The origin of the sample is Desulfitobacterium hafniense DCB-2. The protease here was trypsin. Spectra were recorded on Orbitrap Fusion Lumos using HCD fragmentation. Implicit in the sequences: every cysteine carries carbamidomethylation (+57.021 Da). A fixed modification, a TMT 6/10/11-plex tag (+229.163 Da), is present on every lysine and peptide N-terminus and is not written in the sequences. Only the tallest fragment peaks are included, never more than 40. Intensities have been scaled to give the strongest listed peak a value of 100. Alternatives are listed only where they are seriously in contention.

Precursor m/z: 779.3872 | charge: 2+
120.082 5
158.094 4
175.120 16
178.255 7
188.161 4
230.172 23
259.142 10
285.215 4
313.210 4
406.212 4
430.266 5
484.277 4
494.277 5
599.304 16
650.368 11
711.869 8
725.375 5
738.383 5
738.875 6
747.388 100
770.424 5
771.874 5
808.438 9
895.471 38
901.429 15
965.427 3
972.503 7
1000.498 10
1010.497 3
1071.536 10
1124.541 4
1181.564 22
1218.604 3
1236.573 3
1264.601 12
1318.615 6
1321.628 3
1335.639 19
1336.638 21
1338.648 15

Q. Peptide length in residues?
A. A total of 13 residues.

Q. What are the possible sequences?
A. M(+15.99)GNDSGTGVAFTR, 99%

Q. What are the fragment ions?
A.
747.388 → prec-64(2+)
895.471 → y(9)
230.172 → tag ion
1181.564 → y(12)
175.120 → y(1)
599.304 → b(4)-64
901.429 → b(8)-64
1264.601 → b(11)-18
650.368 → y(6)
259.142 → y(2)-17
1071.536 → b(10)-64
1000.498 → b(9)-64
808.438 → y(8)
120.082 → imm. F
494.277 → y(4)
406.212 → y(3)-17
1124.541 → y(11)
158.094 → y(1)-17
484.277 → b(3)-64
1218.604 → b(11)-64
965.427 → b(8)
1010.497 → y(10)

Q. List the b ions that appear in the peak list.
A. b8.

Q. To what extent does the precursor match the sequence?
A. A theoretical m/z of 779.3801 puts the error at +9.1 ppm.

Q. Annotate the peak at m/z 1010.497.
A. Peak m/z 1010.497 -> y(10): the last 10 residues (DSGTGVAFTR), charge 1+.

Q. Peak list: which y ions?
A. y1, y4, y6, y8, y9, y10, y11 and y12.